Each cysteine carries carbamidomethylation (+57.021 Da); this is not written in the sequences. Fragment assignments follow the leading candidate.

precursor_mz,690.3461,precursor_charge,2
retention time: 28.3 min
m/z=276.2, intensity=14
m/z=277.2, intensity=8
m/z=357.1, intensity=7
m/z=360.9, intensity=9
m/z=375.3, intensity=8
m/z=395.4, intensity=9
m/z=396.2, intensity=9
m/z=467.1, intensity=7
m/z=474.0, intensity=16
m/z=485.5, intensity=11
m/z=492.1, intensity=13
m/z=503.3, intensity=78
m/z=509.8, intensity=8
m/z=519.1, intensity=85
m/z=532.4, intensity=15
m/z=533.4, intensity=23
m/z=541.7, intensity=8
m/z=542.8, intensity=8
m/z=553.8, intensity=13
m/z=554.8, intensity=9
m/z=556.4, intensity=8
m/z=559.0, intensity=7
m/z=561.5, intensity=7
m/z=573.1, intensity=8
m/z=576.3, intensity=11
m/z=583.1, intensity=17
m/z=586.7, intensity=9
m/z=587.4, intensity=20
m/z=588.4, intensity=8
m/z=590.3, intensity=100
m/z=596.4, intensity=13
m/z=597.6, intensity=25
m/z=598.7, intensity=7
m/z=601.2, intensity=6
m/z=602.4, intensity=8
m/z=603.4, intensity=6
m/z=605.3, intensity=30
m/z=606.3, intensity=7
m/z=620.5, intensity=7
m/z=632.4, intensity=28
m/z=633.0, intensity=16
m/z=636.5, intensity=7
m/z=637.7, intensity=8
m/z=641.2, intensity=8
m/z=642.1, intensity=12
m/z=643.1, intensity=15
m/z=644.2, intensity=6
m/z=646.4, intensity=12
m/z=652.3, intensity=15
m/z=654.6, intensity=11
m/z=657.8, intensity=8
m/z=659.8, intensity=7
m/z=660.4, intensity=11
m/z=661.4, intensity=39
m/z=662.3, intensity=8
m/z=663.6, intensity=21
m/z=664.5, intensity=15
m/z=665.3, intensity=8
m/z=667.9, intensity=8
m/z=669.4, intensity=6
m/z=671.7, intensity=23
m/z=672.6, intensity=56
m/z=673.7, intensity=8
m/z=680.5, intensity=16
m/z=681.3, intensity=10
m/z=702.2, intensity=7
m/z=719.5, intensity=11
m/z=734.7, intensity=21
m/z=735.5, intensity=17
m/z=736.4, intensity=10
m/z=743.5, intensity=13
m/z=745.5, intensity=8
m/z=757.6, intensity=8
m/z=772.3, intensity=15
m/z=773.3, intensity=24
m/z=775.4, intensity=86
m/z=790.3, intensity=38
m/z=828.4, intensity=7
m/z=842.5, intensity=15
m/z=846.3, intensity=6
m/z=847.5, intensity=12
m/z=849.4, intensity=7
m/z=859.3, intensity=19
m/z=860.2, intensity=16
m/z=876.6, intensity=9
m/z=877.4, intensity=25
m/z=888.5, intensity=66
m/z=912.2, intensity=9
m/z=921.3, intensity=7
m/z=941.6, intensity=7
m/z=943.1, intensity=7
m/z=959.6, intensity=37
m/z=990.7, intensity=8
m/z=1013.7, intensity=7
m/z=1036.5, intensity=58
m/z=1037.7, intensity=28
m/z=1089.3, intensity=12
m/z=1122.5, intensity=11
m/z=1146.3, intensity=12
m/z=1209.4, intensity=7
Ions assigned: y5 = 503.3, y6 +S = 590.3, y7 +A = 661.4, y8 +N = 775.4, y9 +L = 888.5, y10 +A = 959.6, y11 +Y = 1122.5, b5 = 492.1, b7 +LN = 719.5, b8 +A = 790.3, b9 +S = 877.4, b6-H2O = 587.4, b8-H2O = 772.3, a9 = 849.4, b6 or y12++ = 605.3, b6-H2O M+1 = 588.4, y7 M+1 = 662.3
Proposed peptides:
  GLSYALNASPDGSK (0.99)
Elemental formula: C59H94N16O22
Calculated monoisotopic mass: 1378.6729 Da
Bonds covered: 7 of 13
Measured neutral mass: 1378.678 Da

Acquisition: Conditions of this sample: organism: Thraustochytrium sp; strain: ATCC 26185; material: cells; treatment: NaCl 0 g/L. Digestion enzyme: trypsin. The method of fragmentation was CID. Fragment m/z values are accurate only to about 0.5.